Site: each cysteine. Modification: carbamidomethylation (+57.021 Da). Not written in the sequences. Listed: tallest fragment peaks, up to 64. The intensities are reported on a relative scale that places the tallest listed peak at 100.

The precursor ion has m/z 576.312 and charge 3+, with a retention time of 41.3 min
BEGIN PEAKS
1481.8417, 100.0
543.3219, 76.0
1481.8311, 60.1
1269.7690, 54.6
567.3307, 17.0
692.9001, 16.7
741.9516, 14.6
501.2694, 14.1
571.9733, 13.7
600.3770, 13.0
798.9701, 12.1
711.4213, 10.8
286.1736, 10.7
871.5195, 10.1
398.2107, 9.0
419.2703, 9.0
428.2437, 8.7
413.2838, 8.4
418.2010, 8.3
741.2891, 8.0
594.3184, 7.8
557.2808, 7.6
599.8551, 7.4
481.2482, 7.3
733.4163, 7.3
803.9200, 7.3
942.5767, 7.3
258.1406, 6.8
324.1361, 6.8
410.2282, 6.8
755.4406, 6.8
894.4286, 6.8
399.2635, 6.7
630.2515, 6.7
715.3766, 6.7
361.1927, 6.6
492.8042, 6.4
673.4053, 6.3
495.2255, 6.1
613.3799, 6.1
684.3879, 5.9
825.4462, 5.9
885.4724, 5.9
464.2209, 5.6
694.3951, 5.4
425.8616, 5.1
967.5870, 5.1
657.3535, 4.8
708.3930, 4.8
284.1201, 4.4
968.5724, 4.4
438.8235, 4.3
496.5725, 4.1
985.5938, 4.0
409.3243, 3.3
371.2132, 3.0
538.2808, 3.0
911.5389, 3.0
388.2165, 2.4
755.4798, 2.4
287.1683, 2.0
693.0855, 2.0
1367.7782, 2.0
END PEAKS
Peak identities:
m/z 371.2132: y3-NH3
m/z 399.2635: internal AITL
m/z 492.8042: y9 2+
m/z 543.3219: y10 2+
m/z 557.2808: y5-NH3
m/z 599.8551: y11 2+
m/z 684.3879: y13-NH3 2+
m/z 692.9001: y13 2+
m/z 871.5195: y8
m/z 967.5870: y9-NH3
m/z 1269.7690: y12
m/z 1367.7782: y13-NH3
m/z 1481.8417: y14
Peptide: MNPDAITLVVVADGRR
Match probability: 90%
Mods: none
Elemental formula: C73H127N23O23S
Share of listed intensity explained: 43%
Cleavages seen: 7 of 15
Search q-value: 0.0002
From protein: Host cell attachment protein (CCNA_02604, A0A0H3CAZ2)
Taxon: Caulobacter vibrioides
Measured neutral mass: 1725.914 Da

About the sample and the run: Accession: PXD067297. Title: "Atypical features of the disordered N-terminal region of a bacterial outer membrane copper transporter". Origin (species): Caulobacter vibrioides NA1000. Conditions of this sample: strain: NA1000; medium: PYE. Digestion of the proteins employed trypsin. The mass spectrometer used for acquisition was timsTOF Pro.